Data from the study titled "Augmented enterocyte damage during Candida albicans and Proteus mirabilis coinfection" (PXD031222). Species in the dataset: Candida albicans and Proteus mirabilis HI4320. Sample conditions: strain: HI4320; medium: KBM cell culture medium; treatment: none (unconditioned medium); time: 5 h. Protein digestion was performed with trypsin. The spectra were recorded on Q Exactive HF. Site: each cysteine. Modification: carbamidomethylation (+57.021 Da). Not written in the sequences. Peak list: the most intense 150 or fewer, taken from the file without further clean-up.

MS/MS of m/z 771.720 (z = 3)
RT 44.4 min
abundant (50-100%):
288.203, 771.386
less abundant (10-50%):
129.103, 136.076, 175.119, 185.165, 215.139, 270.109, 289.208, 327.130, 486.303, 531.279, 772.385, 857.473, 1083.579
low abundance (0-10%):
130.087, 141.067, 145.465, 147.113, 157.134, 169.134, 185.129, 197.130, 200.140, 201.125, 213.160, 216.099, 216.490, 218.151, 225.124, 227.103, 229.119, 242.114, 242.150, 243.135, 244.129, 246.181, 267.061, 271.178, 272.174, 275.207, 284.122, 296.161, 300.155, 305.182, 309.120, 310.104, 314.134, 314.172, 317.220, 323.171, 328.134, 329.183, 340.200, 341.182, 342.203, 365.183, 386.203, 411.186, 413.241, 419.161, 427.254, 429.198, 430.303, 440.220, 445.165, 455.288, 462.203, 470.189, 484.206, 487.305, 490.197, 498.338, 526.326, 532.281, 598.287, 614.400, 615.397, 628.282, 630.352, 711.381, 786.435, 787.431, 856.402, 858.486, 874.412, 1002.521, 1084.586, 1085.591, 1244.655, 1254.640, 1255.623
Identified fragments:
  147.11 y1
  275.21 y2
  486.30 y4
  614.40 y5
  857.47 y8
  1083.58 y10
  1254.64 y12
  141.07 b1
  270.11 b2
  327.13 b3
  490.20 b4
  129.10 y1-H2O
  130.09 y1-NH3
  309.12 b3-H2O
  310.10 b3-NH3
  242.11 a2
  284.12 PEG internal
  329.18 LQS internal
  340.20 KPN internal
  341.18 DKP internal
  386.20 SQLG internal
  470.19 PEGAD internal
  598.29 PEGADK internal
  136.08 imm. Y
  328.13 b3 iso1
  487.31 y4 iso1
  1084.59 y10 iso1
  1085.59 y10 iso2
Putative peptide: [Delta:H(2)C(2)]-NEGYLQSQLGNPEGADKPNKK (prob. 90%)
Modifications: an acetaldehyde adduct on the N-terminus
Matched intensity: 28%
Cleavages seen: 11 of 20
Protein's organism: Proteus mirabilis
Observed mass: 2312.138 Da